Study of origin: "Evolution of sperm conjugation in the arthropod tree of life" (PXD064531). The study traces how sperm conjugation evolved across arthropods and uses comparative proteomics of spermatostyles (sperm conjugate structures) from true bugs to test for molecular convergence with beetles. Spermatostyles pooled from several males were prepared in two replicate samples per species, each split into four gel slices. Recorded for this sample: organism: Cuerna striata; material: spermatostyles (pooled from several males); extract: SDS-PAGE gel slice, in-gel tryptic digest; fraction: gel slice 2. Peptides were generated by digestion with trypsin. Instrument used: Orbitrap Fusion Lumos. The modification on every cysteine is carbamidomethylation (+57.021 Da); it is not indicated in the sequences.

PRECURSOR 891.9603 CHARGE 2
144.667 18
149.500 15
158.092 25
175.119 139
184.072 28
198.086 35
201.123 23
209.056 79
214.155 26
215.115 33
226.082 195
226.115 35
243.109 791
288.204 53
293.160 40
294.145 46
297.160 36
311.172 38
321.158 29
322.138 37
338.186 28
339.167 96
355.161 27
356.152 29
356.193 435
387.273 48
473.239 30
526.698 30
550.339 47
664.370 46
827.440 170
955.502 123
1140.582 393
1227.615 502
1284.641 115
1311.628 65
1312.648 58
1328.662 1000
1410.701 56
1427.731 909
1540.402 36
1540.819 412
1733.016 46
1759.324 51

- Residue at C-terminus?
  The residue is arginine (R).

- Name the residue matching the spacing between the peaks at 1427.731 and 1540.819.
  Here the gap is 113.088, a match for leucine or isoleucine (L/I) with its residue mass of 113.084.

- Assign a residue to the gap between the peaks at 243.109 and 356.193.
  The gap amounts to 113.084; the matching residue is leucine or isoleucine (L/I) at residue mass 113.084.

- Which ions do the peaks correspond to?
  * 158.092 = y1-NH3
* 175.119 = y1
* 201.123 = internal VT
* 215.115 = a2
* 226.082 = b2-NH3
* 243.109 = b2
* 288.204 = y2
* 338.186 = b3-H2O
* 339.167 = b3-NH3
* 356.193 = b3
* 387.273 = y3
* 550.339 = y4
* 827.440 = y6
* 955.502 = y7
* 1140.582 = y9
* 1227.615 = y10
* 1311.628 = y11-NH3
* 1328.662 = y11
* 1410.701 = y12-NH3
* 1427.731 = y12
* 1540.819 = y13

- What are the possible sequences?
  NQIVTSGQQYNYVLR
Confidence in the match: very strong, 99%

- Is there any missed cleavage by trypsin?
  No site was missed.

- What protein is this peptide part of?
  Metalloendopeptidase OMA1, mitochondrial (g.22874, A0A1B6FZ68, Cuerna arida), residues 178 to 192; it is shared, with other genes numbering 2.

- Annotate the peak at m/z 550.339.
  m/z 550.339 is y4: the last 4 residues (YVLR), charge 1+.